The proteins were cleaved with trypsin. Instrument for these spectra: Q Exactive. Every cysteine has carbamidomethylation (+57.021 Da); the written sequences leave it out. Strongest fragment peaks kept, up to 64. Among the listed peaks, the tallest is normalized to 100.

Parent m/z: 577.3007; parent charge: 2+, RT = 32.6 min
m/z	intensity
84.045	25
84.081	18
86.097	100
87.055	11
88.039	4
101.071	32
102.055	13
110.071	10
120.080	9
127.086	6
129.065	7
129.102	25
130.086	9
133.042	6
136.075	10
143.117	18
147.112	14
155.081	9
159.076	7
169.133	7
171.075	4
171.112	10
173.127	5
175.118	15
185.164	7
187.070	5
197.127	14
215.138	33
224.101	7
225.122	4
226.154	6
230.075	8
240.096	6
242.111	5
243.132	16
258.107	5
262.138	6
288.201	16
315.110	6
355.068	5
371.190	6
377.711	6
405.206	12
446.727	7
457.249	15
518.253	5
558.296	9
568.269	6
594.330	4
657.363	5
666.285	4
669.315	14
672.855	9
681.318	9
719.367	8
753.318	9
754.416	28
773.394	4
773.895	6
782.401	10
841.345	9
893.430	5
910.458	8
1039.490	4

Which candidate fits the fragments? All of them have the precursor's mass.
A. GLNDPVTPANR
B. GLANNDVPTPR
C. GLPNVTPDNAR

A. A count of matched b and y ions gives 7 for A, 2 for B and 2 for C.

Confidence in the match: 0.95
Fragment ions: 175.118 = y1 +R | 457.249 = y4 +PAN | 558.296 = y5 +T | 657.363 = y6 +V | 754.416 = y7 +P | 377.711 = y7^2 | 171.112 = b2 +GL | 143.117 = a2 | 86.097 = imm L/I | 87.055 = imm N | 88.039 = imm D
Probably mixed in: IEQITYSGNK [z=2] - 147.112 = y1 | 243.132 = b2 | 371.190 = b3 | 405.206 = y4 | 568.269 = y5 | 669.315 = y6 | 782.401 = y7 | 910.458 = y8